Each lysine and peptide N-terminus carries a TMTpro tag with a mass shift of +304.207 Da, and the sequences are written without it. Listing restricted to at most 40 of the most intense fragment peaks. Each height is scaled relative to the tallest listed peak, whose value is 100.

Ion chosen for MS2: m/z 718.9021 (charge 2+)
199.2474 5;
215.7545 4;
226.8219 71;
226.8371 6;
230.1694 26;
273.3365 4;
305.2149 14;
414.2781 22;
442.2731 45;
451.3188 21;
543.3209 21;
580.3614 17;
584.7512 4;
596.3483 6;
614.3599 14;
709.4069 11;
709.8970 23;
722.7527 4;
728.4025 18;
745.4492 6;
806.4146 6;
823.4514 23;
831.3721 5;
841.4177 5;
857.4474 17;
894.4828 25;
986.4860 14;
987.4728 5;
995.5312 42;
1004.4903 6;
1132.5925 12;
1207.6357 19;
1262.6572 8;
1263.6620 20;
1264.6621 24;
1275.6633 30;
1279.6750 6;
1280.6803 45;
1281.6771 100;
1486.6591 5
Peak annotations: 451.3188 is y1, 580.3614 is y2, 709.4069 is y3, 823.4514 is y4, 894.4828 is y5, 995.5312 is y6, 442.2731 is b1, 543.3209 is b2, 614.3599 is b3, 728.4025 is b4, 857.4474 is b5, 986.4860 is b6, 806.4146 is y4-NH3, 596.3483 is b3-H2O, 414.2781 is a1, 709.8970 is precursor-H2O++, 305.2149 is cleaved tag
Candidates, best first:
1) HTANEEK [99%]
Calculated monoisotopic mass: 1435.7916 Da
Mass error: -1.4 ppm
Intensity explained: 44%
Cleavages seen: 6 of 6
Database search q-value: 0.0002

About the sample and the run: The protease used was trypsin. The spectra were recorded on Orbitrap Fusion Lumos.